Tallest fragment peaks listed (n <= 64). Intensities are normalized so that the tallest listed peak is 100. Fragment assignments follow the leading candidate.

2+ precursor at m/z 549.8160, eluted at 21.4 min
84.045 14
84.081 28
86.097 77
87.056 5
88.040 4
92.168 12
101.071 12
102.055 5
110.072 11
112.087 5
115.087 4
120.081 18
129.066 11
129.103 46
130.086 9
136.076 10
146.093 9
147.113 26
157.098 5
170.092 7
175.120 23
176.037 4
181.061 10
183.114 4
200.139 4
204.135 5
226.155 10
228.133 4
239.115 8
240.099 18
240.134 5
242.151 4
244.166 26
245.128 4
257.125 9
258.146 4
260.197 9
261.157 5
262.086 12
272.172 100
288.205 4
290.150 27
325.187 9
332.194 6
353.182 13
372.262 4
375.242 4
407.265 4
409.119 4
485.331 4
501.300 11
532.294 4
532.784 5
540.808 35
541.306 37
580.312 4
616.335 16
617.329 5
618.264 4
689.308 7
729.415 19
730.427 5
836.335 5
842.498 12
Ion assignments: 84.045: imm. E-H2O, 84.081: imm. K-NH3, 86.097: imm. L/I, 88.040: imm. D, 101.071: a1, 102.055: imm. E, 129.103: y1-H2O, 130.086: y1-NH3, 147.113: y1, 226.155: y2-H2O, 239.115: b2-H2O, 240.099: b2-NH3, 240.134: EK-H2O internal, 242.151: y4-H2O 2+, 244.166: y2, 257.125: b2, 258.146: EK internal, 353.182: b3-NH3, 372.262: y3, 501.300: y4, 540.808: parent-H2O 2+, 541.306: parent-NH3 2+, 580.312: b5-H2O, 616.335: y5, 729.415: y6, 842.498: y7
Match: QQILDEKPK [99%]
Modified residues: none
Chemical formula: C48H83N13O16
Monoisotopic mass: 1097.6081 Da
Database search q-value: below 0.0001
Precursor neutral mass: 1097.617 Da
Likely interfering peptide: NM(ox)M(ox)AAC(cam)DPR/2 at m/z 549.21, with 175.120: y1, 262.086: b2, 272.172: y2, 409.119: b3, 618.264: y5, 689.308: y6, 836.335: y7

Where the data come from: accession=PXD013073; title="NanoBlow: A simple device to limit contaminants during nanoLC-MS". The sample comes from Mus musculus. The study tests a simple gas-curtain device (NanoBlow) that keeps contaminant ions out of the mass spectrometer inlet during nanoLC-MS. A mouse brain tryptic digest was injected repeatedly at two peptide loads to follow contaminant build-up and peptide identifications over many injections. Experimental condition: material: brain tryptic digest; dose: 100 ng peptide injected. Protein digestion was performed with trypsin. For these measurements the instrument was Q Exactive and fragmentation was done by HCD.